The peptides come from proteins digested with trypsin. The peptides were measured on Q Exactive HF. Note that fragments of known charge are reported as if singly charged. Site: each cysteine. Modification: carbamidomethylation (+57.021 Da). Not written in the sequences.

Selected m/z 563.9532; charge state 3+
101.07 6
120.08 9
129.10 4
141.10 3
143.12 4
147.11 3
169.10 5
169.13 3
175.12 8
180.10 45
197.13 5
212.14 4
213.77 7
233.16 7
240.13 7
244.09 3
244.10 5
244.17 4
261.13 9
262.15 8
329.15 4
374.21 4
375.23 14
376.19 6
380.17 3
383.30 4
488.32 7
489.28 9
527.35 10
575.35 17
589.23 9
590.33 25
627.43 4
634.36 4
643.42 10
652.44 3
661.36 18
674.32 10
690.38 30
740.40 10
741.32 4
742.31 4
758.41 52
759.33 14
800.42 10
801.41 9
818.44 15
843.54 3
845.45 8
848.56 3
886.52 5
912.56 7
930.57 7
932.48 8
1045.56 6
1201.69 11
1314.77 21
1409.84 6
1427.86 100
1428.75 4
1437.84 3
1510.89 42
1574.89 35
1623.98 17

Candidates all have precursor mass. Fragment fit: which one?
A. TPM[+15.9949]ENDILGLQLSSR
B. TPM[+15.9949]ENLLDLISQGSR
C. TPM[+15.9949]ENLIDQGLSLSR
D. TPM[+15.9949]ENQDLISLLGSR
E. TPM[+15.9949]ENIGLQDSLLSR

Answer: E
Match counts for b and y ions: 4 for A, 3 for B, 5 for C, 3 for D and 9 for E.

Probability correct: 99%
Peak annotations: 101.07 -> Q immonium, 175.12 -> y1, 262.15 -> y2, 375.23 -> y3, 488.32 -> y4, 575.35 -> y5, 589.23 -> b5, 690.38 -> y6, 741.32 -> b7-H2O, 742.31 -> b7-NH3, 759.33 -> b7, 800.42 -> y7-H2O, 801.41 -> y7-NH3, 818.44 -> y7